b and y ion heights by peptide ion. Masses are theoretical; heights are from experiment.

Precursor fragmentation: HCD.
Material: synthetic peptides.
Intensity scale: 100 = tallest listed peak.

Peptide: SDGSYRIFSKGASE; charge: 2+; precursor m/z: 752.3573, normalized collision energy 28
148.060 5 y1
203.066 7 b2
235.092 23 y2
260.088 3 b3
306.130 3 y3
347.120 2 b4
363.151 9 y4
491.246 14 y5
571.285 6 b10(2+)
578.278 18 y6
599.796 18 b11(2+)
622.817 2 y11(2+)
635.315 52 b12(2+)
651.328 100 y12(2+)
666.284 9 b6
678.831 26 b13(2+)
708.841 3 y13(2+)
725.346 9 y7
779.368 12 b7
838.430 4 y8
926.437 29 b8
994.532 2 y9
1013.469 17 b9
1141.564 23 b10
1157.595 2 y10
1198.585 4 b11
1269.622 4 b12
1301.648 2 y12

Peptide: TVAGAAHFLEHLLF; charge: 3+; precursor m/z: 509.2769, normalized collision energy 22
166.086 2 y1
201.123 24 b2
272.160 2 b3
279.170 3 y2
304.661 1 b7(2+)
329.182 1 b4
392.254 1 y3
528.287 1 y8(2+)
529.313 1 y4
563.806 1 y9(2+)
567.788 2 b11(2+)
599.324 1 y10(2+)
624.330 2 b12(2+)
627.835 8 y11(2+)
658.356 1 y5
663.354 100 y12(2+)
680.872 2 b13(2+)
712.888 3 y13(2+)
771.440 1 y6
918.508 1 y7
1055.567 1 y8

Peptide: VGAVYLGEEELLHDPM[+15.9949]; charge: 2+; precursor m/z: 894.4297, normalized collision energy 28
157.097 14 b2
166.053 8 y1
228.134 76 b3
263.106 66 y2
327.203 36 b4
378.133 16 y3
490.266 34 b5
515.192 43 y4
603.350 26 b6
628.276 19 y5
649.800 5 y11(2+)
660.372 4 b7
731.332 9 y12(2+)
741.360 14 y6
763.380 3 b14(2+)
780.866 2 y13(2+)
789.414 4 b8
870.403 12 y7
918.457 5 b9
999.445 16 y8
1047.499 5 b10
1128.488 14 y9
1160.583 4 b11
1185.509 100 y10
1273.667 2 b12
1298.593 44 y11
1410.726 4 b13
1461.657 38 y12
1525.753 11 b14

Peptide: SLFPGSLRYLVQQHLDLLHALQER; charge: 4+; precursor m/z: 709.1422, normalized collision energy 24
175.119 2 y1
201.123 26 b2
348.192 15 b3
377.204 2 y6(2+)
490.288 2 y8(2+)
567.819 1 b10(2+)
604.343 3 y10(2+)
616.341 5 y5
659.362 66 y16(3+)
672.873 3 y11(2+)
681.382 4 b12(2+)
736.902 2 y12(2+)
753.400 3 y6
797.108 7 y20(3+)
800.931 2 y13(2+)
829.459 100 y21(3+)
850.466 5 y14(2+)
866.484 2 y7
878.482 33 y22(3+)

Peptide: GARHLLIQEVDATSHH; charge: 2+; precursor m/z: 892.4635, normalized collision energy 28
156.077 100 y1
285.167 12 b3
293.136 28 y2
380.168 24 y3
481.215 13 y4
552.253 37 y5
616.841 11 b11(2+)
648.394 9 b6
652.359 9 b12(2+)
667.279 16 y6
761.478 24 b7
814.929 75 b15(2+)
889.537 14 b8
895.390 14 y8
1018.579 13 b9
1023.449 9 y9
1117.648 17 b10
1232.675 60 b11
1303.712 13 b12
1404.759 15 b13
1491.791 32 b14
1628.850 45 b15

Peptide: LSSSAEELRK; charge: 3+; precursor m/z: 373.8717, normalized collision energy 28
147.113 5 y1
201.123 12 b2
208.653 1 y3(2+)
273.174 1 y4(2+)
303.214 5 y2
337.695 4 y5(2+)
373.214 27 y6(2+)
416.298 12 y3
416.730 43 y7(2+)
460.246 60 y8(2+)
503.762 100 y9(2+)
545.341 22 y4
674.383 32 y5
745.420 26 y6
832.452 23 y7
919.484 2 y8